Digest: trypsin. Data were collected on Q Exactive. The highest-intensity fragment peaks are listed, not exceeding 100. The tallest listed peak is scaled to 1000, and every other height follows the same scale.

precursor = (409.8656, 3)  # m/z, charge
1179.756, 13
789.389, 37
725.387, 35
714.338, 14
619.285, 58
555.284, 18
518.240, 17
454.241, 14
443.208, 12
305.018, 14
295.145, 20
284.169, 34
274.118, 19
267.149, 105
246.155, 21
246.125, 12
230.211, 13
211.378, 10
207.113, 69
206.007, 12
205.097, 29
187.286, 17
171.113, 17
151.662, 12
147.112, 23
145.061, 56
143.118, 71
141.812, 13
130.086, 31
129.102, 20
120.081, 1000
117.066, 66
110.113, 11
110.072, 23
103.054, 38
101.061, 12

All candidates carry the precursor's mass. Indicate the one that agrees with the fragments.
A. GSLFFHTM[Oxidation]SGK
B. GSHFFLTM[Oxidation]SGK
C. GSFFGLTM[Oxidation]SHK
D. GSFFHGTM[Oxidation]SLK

It's C: GSFFGLTM[Oxidation]SHK. Tally of matched b and y ions: 2 for A, 2 for B, 6 for C and 3 for D.

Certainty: 0.99
Ion assignments: 110.072 -> imm. H | 117.066 -> a2 | 120.081 -> imm. F | 129.102 -> y1-H2O | 130.086 -> y1-NH3 | 143.118 -> internal GL-CO | 145.061 -> b2 | 147.112 -> y1 | 171.113 -> internal GL | 205.097 -> internal FG | 267.149 -> internal FF-CO | 274.118 -> b3-H2O | 284.169 -> y2 | 295.145 -> internal FF | 454.241 -> y4-CH4SO | 518.240 -> y4 | 555.284 -> y5-CH4SO | 619.285 -> y5 | 725.387 -> y7-CH4SO | 789.389 -> y7